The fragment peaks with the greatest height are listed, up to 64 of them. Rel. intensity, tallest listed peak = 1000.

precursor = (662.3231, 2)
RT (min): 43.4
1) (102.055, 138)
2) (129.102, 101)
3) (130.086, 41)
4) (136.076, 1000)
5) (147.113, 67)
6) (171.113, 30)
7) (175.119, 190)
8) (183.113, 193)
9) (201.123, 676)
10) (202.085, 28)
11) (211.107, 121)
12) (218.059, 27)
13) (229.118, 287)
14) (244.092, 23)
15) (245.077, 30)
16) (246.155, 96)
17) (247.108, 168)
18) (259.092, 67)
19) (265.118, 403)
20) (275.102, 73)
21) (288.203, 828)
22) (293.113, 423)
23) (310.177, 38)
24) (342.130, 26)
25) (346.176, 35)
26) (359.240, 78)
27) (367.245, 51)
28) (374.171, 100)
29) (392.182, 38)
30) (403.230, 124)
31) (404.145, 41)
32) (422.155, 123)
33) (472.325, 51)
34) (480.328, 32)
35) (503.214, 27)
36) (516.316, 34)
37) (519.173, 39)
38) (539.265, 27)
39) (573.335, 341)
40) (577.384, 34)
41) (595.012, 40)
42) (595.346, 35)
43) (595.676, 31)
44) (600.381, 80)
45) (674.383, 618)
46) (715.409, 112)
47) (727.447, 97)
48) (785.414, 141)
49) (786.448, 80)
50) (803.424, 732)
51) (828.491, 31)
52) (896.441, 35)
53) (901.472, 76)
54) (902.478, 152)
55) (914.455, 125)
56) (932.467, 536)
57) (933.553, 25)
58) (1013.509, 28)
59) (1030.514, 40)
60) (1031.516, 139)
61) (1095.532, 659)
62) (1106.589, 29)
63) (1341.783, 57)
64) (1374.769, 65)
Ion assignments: 175.119 y1 +R, 288.203 y2 +I, 403.230 y3 +D, 516.316 y4 +L, 573.335 y5 +G, 674.383 y6 +T, 803.424 y7 +E, 932.467 y8 +E, 1095.532 y9 +Y, 229.118 b2 +EV, 392.182 b3 +Y, 785.414 y7-H2O, 914.455 y8-H2O, 539.265 y9-H2O++, 211.107 b2-H2O, 374.171 b3-H2O, 503.214 b4-H2O, 102.055 a1, 201.123 a2, 171.113 int GL, 259.092 int EE, 265.118 int YE-CO, 275.102 int YE-H2O, 293.113 int YE, 404.145 int YEE-H2O, 422.155 int YEE, 136.076 Imm-Y
Match: EVYEETGLDIR
Probability: 0.99
Precursor error: -2.8 ppm
Intensity explained: 77%
Protein: Nudix hydrolase domain-containing protein (SMACR_02163, A0A8S8ZYF5)
Protein's organism: Sordaria macrospora
Probable second peptide in the scan: GC[Carbamidomethyl]YDTPGLTIAR/2 at m/z 662.32, with 218.059 b2, 246.155 y2, 359.240 y3, 727.447 y7, 828.491 y8, 1106.589 y10

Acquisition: This sample is of Sordaria macrospora origin. Proteolysis was carried out with trypsin.